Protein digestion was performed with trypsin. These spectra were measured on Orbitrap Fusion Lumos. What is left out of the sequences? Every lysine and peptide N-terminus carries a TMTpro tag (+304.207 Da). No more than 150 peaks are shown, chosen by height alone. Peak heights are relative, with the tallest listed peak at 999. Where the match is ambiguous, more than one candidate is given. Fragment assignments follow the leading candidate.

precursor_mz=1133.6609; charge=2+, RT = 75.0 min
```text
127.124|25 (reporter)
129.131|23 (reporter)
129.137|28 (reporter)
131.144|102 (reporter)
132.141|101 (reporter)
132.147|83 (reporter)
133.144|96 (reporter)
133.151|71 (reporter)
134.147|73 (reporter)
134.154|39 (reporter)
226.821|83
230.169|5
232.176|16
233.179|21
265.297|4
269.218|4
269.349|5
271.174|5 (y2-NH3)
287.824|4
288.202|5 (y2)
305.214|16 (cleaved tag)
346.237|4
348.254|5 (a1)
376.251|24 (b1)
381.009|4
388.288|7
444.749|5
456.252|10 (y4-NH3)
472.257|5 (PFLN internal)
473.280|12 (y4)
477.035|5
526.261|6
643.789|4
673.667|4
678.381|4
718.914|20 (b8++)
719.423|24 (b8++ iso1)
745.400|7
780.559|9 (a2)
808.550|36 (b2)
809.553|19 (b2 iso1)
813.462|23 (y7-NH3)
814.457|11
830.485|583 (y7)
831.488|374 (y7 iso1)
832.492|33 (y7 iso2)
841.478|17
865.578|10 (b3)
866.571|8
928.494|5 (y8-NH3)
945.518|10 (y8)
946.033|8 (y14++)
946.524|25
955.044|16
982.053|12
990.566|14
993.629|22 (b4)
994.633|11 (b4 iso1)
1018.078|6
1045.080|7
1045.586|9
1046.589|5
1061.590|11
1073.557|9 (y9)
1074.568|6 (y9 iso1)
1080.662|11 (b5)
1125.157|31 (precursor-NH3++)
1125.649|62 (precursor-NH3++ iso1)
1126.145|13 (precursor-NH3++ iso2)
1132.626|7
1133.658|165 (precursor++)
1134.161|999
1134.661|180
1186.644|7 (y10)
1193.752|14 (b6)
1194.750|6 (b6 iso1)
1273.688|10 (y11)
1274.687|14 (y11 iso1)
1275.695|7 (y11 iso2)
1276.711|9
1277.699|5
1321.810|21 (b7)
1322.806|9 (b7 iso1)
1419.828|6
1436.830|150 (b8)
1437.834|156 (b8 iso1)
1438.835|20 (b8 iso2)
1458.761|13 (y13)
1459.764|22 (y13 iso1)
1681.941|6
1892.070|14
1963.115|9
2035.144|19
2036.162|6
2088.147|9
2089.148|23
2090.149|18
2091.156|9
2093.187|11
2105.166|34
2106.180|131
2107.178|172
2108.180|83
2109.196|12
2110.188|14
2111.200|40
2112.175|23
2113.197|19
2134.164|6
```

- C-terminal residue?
  The residue is arginine (R).

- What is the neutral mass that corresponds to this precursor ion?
  2265.307 Da, found by subtracting 1.00728 from the m/z and multiplying the difference by 2.

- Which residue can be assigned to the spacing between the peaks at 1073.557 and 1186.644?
  The two peaks differ by 113.087; this matches leucine or isoleucine (L/I), residue mass 113.084.

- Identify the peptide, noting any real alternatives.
  AKGQSLQDPFLNALR, very high, 99%